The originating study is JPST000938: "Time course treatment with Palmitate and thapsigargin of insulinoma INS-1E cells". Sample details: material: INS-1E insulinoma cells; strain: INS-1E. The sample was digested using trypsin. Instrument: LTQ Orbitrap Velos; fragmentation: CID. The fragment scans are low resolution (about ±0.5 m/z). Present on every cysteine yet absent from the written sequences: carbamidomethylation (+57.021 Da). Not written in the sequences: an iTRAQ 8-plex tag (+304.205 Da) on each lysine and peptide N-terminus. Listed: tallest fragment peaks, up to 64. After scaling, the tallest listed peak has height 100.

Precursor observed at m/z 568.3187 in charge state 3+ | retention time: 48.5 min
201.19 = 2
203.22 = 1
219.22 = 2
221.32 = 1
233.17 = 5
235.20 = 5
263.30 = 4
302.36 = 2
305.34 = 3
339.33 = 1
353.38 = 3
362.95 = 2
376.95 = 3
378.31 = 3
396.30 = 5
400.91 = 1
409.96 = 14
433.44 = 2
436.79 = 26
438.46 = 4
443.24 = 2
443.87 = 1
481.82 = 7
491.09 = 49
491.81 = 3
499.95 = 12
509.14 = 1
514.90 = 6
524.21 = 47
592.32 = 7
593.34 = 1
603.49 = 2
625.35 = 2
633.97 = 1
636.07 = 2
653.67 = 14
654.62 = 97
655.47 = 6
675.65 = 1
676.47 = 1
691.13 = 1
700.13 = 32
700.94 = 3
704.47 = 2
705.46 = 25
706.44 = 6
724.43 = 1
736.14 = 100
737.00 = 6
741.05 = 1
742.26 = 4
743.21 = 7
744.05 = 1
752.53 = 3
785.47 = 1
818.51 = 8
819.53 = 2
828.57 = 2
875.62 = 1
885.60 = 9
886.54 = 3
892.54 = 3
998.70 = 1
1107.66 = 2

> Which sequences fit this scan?
DGDILGKYVD
Certainty: firm

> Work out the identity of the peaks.
233.17 is y2+ | 378.31 is y3-H2O+ | 396.30 is y3+ | 409.96 is b5++ | 438.46 is b6++ | 443.24 is y5++ | 499.95 is y6++ | 592.32 is b3+ | 593.34 is b3+ iso1 | 654.62 is b7++ | 705.46 is b4+ | 706.44 is b4+ iso1 | 736.14 is b8++ | 818.51 is b5+ | 819.53 is b5+ iso1 | 885.60 is y5+ | 886.54 is y5+ iso1